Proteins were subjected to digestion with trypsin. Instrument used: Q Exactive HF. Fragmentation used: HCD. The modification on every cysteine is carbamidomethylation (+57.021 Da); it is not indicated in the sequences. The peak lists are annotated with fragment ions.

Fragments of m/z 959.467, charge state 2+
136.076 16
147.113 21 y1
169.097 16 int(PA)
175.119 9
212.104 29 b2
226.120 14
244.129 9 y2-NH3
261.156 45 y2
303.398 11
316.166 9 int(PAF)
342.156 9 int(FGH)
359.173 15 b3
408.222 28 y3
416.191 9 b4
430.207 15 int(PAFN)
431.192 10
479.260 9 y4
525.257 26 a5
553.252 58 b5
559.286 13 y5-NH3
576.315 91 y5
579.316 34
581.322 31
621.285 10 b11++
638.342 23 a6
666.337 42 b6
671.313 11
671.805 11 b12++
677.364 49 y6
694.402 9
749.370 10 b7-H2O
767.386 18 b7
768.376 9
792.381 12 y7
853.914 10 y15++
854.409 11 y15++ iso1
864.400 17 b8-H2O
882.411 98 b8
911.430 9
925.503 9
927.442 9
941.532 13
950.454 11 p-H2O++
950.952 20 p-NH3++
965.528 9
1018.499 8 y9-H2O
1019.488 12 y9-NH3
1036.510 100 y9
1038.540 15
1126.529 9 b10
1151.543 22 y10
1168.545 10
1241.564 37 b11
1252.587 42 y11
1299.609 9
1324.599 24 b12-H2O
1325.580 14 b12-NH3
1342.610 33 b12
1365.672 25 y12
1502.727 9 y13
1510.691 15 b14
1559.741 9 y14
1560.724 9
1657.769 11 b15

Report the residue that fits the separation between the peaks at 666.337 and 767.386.
Peak-to-peak difference 101.049; matches threonine (T), residue mass 101.048.

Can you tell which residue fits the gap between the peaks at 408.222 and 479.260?
A gap of 71.038 fits alanine (A), residue mass 71.037.

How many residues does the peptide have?
Peptide length = 17 residues.

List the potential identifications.
PNFGHLTDPFDTPAFNK [0.99]

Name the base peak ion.
The annotation at m/z 1036.510 is y9, which stands for the last 9 residues (PFDTPAFNK), charge 1+.

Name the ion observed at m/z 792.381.
m/z 792.381 is labelled y7, which refers to the last 7 residues (DTPAFNK), charge 1+.

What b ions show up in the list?
b2, b3, b4, b5, b6, b7, b8, b10, b11, b12, b14 and b15.